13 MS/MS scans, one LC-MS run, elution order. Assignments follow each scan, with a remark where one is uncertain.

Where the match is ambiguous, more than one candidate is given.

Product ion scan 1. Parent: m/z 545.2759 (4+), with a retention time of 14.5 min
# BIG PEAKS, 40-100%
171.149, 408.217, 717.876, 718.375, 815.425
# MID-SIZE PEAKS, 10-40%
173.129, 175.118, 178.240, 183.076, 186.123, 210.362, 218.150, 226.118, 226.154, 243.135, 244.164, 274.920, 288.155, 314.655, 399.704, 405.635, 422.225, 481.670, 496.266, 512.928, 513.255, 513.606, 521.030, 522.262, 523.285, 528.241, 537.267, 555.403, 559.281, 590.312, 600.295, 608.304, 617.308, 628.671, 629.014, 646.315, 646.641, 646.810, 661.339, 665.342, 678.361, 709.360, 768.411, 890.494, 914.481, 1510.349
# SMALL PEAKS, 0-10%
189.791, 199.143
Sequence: GKSASS(ph)PKPDTKVPQATAEAK
How sure: tentative, 50%
Other possibilities: GKS(ph)ASSPKPDTKVPQATAEAK (doubtful, 20%); GKSAS(ph)SPKPDTKVPQATAEAK (doubtful, 15%)
The fragments leave the site open.
Assignments under the best match: [(218.150, "y2"), (590.312, "y6"), (718.375, "y7"), (815.425, "y8"), (408.217, "y8 2+"), (914.481, "y9"), (678.361, "y13 2+"), (186.123, "b2"), (399.704, "y8-NH3 2+")]

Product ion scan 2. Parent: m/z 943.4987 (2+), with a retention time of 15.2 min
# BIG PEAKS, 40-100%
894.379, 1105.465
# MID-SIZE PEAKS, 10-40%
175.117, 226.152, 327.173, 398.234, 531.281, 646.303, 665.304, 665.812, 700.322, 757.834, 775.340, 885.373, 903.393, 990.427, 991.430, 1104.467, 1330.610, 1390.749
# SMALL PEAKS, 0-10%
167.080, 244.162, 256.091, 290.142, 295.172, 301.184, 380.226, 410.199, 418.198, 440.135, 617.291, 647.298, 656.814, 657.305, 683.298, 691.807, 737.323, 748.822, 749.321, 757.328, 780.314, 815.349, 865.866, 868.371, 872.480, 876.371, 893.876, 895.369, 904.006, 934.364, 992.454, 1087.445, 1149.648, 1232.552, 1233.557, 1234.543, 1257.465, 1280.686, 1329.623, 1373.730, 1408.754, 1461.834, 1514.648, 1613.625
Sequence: RTS(ph)PSKPSSAPALKPGPK
How sure: leaning, 75%
Other possibilities: RT(ph)SPSKPSSAPALKPGPK (doubtful, 15%)
The fragments leave the site open.
Assignments under the best match: [(244.162, "y2"), (301.184, "y3"), (398.234, "y4"), (1149.648, "y12"), (1461.834, "y15"), (737.323, "b6"), (226.152, "y2-H2O"), (380.226, "y4-H2O"), (327.173, "b3-H3PO4"), (903.393, "b8-H2O"), (990.427, "b9-H2O"), (991.430, "b9-H2O iso1")]

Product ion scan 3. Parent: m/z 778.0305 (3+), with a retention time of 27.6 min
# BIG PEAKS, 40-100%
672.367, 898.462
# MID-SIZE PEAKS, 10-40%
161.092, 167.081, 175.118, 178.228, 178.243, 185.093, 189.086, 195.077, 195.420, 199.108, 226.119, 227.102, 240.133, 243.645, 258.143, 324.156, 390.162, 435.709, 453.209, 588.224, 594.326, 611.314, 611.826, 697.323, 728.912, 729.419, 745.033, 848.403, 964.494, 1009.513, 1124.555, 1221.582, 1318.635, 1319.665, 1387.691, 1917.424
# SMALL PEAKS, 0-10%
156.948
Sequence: TSNSVEKTPS(ph)PPEPEPAGTAQK
How sure: leaning, 70%
Other possibilities: TSNSVEKT(ph)PSPPEPEPAGTAQK (doubtful, 15%)
The fragments leave the site open.
Assignments under the best match: [(672.367, "y7"), (898.462, "y9"), (1124.555, "y11"), (611.314, "y12 2+"), (189.086, "b2"), (390.162, "b4"), (258.143, "y2-NH3"), (1387.691, "y14-H3PO4"), (161.092, "a2"), (199.108, "int. TP"), (226.119, "int. PAG"), (227.102, "int. PE"), (324.156, "int. PPE")]

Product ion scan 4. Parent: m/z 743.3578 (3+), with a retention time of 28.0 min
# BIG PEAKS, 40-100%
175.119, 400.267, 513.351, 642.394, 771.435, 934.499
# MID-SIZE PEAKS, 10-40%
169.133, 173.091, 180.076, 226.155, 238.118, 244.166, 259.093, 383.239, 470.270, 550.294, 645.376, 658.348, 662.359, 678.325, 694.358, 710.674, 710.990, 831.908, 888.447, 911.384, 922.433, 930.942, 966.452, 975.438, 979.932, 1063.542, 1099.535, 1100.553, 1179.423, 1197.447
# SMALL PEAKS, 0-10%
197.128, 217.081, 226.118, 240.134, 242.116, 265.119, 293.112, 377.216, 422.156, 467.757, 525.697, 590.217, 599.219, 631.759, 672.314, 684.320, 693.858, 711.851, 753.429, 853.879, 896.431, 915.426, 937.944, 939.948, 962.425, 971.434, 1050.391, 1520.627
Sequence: VPSAPGQES(ph)PVPDTKSTPPTR
How sure: fairly confident, 85%
Assignments: [(175.119, "y1"), (470.270, "y4"), (658.348, "y6"), (550.294, "y10 2+"), (197.128, "b2"), (888.447, "y17-H3PO4 2+"), (169.133, "a2")]

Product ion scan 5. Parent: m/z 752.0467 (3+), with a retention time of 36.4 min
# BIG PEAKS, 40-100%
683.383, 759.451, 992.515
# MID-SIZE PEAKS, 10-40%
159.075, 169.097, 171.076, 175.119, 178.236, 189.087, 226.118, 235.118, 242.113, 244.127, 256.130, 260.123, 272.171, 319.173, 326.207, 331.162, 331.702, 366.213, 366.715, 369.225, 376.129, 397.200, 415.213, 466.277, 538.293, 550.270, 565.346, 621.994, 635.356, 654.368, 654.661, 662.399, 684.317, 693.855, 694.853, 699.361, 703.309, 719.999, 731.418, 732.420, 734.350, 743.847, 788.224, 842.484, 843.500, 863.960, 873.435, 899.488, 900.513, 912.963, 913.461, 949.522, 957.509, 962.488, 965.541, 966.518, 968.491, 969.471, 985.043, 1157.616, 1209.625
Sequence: STAAVSYTNYKKT(ph)PPPVPPR
How sure: fairly confident, 95%
Assignments: [(175.119, "y1"), (272.171, "y2"), (369.225, "y3"), (565.346, "y5"), (662.399, "y6"), (331.702, "y6 2+"), (759.451, "y7"), (912.963, "y15 2+"), (962.488, "y16 2+"), (189.087, "b2"), (260.123, "b3"), (331.162, "b4"), (842.484, "y8-H3PO4"), (863.960, "y15-H3PO4 2+"), (171.076, "b2-H2O"), (242.113, "b3-H2O"), (699.361, "b13-H3PO4 2+"), (376.129, "int. T(ph)PP"), (913.461, "y15 2+ iso1")]

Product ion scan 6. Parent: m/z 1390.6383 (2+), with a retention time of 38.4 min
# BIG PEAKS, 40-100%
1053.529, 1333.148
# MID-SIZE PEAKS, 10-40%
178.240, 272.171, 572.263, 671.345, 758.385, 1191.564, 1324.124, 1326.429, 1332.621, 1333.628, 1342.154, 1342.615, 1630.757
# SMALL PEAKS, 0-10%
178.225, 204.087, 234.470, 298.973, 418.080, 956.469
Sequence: KQAEDTISNASSQLSS(ph)PPTSPQSSPR
How sure: doubtful, 35%
Other possibilities: KQAEDTISNAS(ph)SQLSSPPTSPQSSPR (doubtful, 5%); KQAEDTISNASSQLS(ph)SPPTSPQSSPR (doubtful, 5%); KQAEDTIS(ph)NASSQLSSPPTSPQSSPR (doubtful, 5%)
The fragments leave the site open.
Assignments under the best match: [(272.171, "y2"), (671.345, "y6"), (758.385, "y7"), (956.469, "y9"), (1053.529, "y10"), (572.263, "b5"), (1342.615, "b13-H2O")]

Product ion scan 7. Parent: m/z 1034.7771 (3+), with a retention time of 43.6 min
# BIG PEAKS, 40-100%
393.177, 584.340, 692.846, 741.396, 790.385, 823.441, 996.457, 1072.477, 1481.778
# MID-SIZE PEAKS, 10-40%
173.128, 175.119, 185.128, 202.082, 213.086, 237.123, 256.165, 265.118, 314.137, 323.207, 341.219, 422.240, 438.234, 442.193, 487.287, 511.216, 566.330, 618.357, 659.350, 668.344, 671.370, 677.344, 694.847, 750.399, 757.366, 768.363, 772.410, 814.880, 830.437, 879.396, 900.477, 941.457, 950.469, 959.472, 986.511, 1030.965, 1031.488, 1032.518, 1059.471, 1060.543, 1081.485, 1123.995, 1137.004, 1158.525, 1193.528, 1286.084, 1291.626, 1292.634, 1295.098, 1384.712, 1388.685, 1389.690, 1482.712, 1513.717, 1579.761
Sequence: GGSLGC(cam)QTETDPDTQS(ph)PPYMGATSPPKDK
How sure: leaning, 70%
Other possibilities: GGSLGC(cam)QTETDPDT(ph)QSPPYMGATSPPKDK (doubtful, 5%); GGSLGC(cam)QTET(ph)DPDTQSPPYMGATSPPKDK (doubtful, 5%)
The fragments leave the site open.
Assignments under the best match: [(487.287, "y4"), (584.340, "y5"), (671.370, "y6"), (900.477, "y9"), (1291.626, "y12"), (1388.685, "y13"), (694.847, "y13 2+"), (202.082, "b3"), (566.330, "y5-H2O"), (1292.634, "y12 iso1"), (1389.690, "y13 iso1")]

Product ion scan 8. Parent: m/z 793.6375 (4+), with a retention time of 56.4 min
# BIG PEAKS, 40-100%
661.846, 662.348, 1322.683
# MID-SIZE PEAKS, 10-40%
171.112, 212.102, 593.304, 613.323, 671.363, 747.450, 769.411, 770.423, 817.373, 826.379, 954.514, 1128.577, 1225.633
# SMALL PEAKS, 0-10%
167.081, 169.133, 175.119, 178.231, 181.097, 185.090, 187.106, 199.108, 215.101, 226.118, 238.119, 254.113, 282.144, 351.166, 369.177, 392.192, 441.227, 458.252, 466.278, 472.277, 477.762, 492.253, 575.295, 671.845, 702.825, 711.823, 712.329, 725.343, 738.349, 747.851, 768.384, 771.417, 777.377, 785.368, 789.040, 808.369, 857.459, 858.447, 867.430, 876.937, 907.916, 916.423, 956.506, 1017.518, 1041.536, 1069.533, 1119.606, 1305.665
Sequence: GTPVHTPKES(ph)PAGTPNPTPPSSPSVGGVPWR
How sure: leaning, 65%
Other possibilities: GTPVHTPKESPAGT(ph)PNPTPPSSPSVGGVPWR (doubtful, 20%)
The fragments leave the site open.
Assignments under the best match: [(175.119, "y1"), (458.252, "y3"), (671.363, "y6"), (770.423, "y7"), (857.459, "y8"), (954.514, "y9"), (477.762, "y9 2+"), (1041.536, "y10"), (1128.577, "y11"), (1225.633, "y12"), (613.323, "y12 2+"), (1322.683, "y13"), (661.846, "y13 2+"), (492.253, "b5"), (593.304, "b6"), (826.379, "b16 2+"), (441.227, "y3-NH3"), (1305.665, "y13-NH3"), (238.119, "b3-H2O"), (575.295, "b6-H2O"), (671.845, "b14-H3PO4 2+"), (711.823, "b14-H2O 2+"), (777.377, "b16-H3PO4 2+"), (817.373, "b16-H2O 2+"), (916.423, "b18-H2O 2+"), (167.081, "int. PS-H2O"), (171.112, "int. TP-CO"), (181.097, "int. TP-H2O"), (185.090, "int. PS"), (187.106, "int. SV"), (199.108, "int. TP"), (212.102, "int. PN"), (226.118, "int. PAG"), (282.144, "int. PPS"), (369.177, "int. PPSS"), (662.348, "y13 2+ iso1"), (712.329, "b14-H2O 2+ iso1")]

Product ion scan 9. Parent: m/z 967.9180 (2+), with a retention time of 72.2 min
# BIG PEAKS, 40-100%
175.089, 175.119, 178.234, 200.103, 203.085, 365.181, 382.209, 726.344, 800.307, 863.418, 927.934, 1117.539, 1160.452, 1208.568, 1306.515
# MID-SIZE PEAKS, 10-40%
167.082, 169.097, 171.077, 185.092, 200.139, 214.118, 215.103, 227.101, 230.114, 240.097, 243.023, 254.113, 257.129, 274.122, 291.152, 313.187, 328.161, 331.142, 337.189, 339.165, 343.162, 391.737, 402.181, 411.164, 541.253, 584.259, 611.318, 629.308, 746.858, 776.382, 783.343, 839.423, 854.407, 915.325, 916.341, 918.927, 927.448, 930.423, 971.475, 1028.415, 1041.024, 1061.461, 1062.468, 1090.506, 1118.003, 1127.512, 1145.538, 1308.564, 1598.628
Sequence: AMAQQVFMLDTQC(cam)S(ph)PK
How sure: confident, 99%
Assignments: [(411.164, "y3"), (800.307, "y6"), (915.325, "y7"), (1028.415, "y8"), (1306.515, "y10"), (203.085, "b2"), (274.122, "b3"), (402.181, "b4"), (629.308, "b6"), (776.382, "b7"), (313.187, "y3-H3PO4"), (930.423, "y8-H3PO4"), (1061.461, "y9-H3PO4"), (175.089, "a2"), (918.927, "precursor-H3PO4 2+"), (328.161, "int. AQQ"), (331.142, "int. MAQ"), (1062.468, "y9-H3PO4 iso1")]

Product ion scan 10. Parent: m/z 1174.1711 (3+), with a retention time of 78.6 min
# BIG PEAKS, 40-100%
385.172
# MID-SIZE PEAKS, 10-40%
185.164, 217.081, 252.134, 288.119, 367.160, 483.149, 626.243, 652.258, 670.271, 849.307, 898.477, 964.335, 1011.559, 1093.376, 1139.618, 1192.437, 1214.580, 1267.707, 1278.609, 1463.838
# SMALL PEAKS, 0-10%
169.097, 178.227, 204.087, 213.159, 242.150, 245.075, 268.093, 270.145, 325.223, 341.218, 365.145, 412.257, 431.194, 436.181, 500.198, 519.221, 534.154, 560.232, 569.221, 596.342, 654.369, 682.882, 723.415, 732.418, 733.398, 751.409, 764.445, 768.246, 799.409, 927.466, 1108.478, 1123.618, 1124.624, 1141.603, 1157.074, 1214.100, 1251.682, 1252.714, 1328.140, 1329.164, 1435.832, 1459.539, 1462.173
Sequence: VIQATTHFLQKPVPGFEEC(cam)EDEVT(ph)SDPAT(ph)D
How sure: tentative, 60%
Other possibilities: VIQATTHFLQKPVPGFEEC(cam)EDEVTS(ph)DPAT(ph)D (doubtful, 35%)
The fragments leave the site open.
Assignments under the best match: [(483.149, "y4"), (213.159, "b2"), (341.218, "b3"), (412.257, "b4"), (751.409, "b7"), (898.477, "b8"), (1011.559, "b9"), (1139.618, "b10"), (1267.707, "b11"), (682.882, "b12 2+"), (1463.838, "b13"), (732.418, "b13 2+"), (1214.100, "b21 2+"), (1278.609, "b22 2+"), (1328.140, "b23 2+"), (1462.173, "b25 2+"), (217.081, "y2-H3PO4"), (288.119, "y3-H3PO4"), (385.172, "y4-H3PO4"), (500.198, "y5-H3PO4"), (768.246, "y7-H3PO4"), (596.342, "b6-H2O"), (733.398, "b7-H2O"), (723.415, "b13-H2O 2+"), (185.164, "a2"), (1435.832, "a13"), (169.097, "int. PA"), (242.150, "int. IQ"), (245.075, "int. ED"), (325.223, "int. KPV"), (431.194, "int. PGFE"), (560.232, "int. PGFEE")]

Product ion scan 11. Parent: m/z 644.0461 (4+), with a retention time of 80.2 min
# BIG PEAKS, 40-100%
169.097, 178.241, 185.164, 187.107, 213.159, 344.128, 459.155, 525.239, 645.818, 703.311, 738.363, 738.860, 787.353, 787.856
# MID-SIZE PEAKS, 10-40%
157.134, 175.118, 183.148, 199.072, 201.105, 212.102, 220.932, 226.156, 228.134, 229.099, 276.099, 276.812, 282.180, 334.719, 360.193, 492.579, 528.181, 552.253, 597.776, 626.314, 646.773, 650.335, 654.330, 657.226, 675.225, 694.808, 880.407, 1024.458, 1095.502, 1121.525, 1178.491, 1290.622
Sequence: LVLPMDDSEPALNSLDDTRHS(ph)PA
How sure: fairly confident, 85%
Other possibilities: LVLPMDDSEPALNSLDDT(ph)RHSPA (doubtful, 5%)
The fragments leave the site open.
Assignments under the best match: [(187.107, "y2"), (1178.491, "y10"), (646.773, "y11 2+"), (703.311, "y12 2+"), (787.353, "y14 2+"), (525.239, "y14 3+"), (213.159, "b2"), (169.097, "y2-H2O"), (650.335, "y6-H3PO4"), (880.407, "y8-H3PO4"), (597.776, "y11-H3PO4 2+"), (654.330, "y12-H3PO4 2+"), (694.808, "y12-NH3 2+"), (738.363, "y14-H3PO4 2+"), (185.164, "a2"), (282.180, "int. PAL"), (344.128, "int. PMD"), (459.155, "int. PMDD"), (738.860, "y14-H3PO4 2+ iso1"), (787.856, "y14 2+ iso1")]

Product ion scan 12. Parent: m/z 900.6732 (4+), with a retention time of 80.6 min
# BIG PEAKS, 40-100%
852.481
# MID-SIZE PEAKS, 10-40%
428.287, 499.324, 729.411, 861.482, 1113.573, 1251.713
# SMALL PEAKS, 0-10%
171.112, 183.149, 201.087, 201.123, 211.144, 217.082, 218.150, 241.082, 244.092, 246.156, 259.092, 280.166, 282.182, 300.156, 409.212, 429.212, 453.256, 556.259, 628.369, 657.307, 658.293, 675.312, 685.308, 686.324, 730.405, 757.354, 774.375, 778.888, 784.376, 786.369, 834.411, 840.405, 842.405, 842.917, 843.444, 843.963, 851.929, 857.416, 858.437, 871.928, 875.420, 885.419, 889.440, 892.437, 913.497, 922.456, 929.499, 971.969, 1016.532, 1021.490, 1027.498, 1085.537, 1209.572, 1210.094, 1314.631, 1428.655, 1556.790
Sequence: VAEFNNVTPLSEEEVTSVKDMS(ph)PSAETEAPLAK
How sure: fairly confident, 95%
Assignments: [(218.150, "y2"), (428.287, "y4"), (499.324, "y5"), (628.369, "y6"), (729.411, "y7"), (929.499, "y9"), (1016.532, "y10"), (1113.573, "y11"), (171.112, "b2"), (300.156, "b3"), (675.312, "b6"), (774.375, "b7"), (875.420, "b8"), (201.123, "y2-NH3"), (1428.655, "y14-H3PO4"), (1556.790, "y15-H3PO4"), (778.888, "y15-H3PO4 2+"), (871.928, "y17-H3PO4 2+"), (922.456, "y18-H3PO4 2+"), (429.212, "b4-H2O"), (657.307, "b6-H2O"), (658.293, "b6-NH3"), (757.354, "b7-NH3"), (857.416, "b8-H2O"), (282.182, "int. APL"), (556.259, "int. PLSEE"), (685.308, "int. PLSEEE")]

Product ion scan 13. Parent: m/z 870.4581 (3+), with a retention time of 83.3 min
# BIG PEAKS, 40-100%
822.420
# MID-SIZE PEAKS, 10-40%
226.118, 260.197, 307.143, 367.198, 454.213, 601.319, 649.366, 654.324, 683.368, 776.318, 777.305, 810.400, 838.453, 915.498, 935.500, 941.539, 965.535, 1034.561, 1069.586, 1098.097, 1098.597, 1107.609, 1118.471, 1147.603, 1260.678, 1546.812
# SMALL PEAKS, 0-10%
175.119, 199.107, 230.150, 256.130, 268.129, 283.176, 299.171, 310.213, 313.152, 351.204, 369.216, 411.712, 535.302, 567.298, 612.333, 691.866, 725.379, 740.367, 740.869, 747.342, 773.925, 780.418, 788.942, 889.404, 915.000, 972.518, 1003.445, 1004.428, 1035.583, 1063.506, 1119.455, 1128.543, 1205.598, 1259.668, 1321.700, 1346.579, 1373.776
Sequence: STKPSLS(ph)PGKPQSSLVIPASLFC(cam)K
How sure: leaning, 70%
Other possibilities: STKPS(ph)LSPGKPQSSLVIPASLFC(cam)K (doubtful, 15%)
The fragments leave the site open.
Assignments under the best match: [(307.143, "y2"), (454.213, "y3"), (567.298, "y4"), (654.324, "y5"), (725.379, "y6"), (822.420, "y7"), (411.712, "y7 2+"), (935.500, "y8"), (1034.561, "y9"), (1321.700, "y12"), (1546.812, "y14"), (773.925, "y14 2+"), (915.000, "y17 2+"), (1063.506, "b10"), (1098.097, "y21-H3PO4 2+"), (299.171, "b3-H2O"), (199.107, "b4-NH3 2+"), (683.368, "b7-H3PO4"), (780.418, "b8-H3PO4"), (965.535, "b10-H3PO4"), (788.942, "b16-H3PO4 2+"), (1069.586, "b21-H2O 2+"), (226.118, "int. PQ"), (230.150, "int. TK"), (256.130, "int. PAS"), (283.176, "int. PGK"), (310.213, "int. VIP"), (313.152, "int. PQS"), (612.333, "int. PQSSLV"), (915.498, "y17 2+ iso1"), (1098.597, "y21-H3PO4 2+ iso1")]

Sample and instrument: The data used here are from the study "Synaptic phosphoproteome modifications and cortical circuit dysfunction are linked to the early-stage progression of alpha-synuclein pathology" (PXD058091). Species: Mus musculus. Recorded for this sample: strain: C57; material: sensorimotor cortex homogenate; treatment: alpha-synuclein preformed fibrils; time: 3 months post-injection; extract: phosphopeptide enrichment (PolyMAC). Digestion: trypsin. Acquisition details: instrument Orbitrap Fusion Lumos, fragmentation HCD.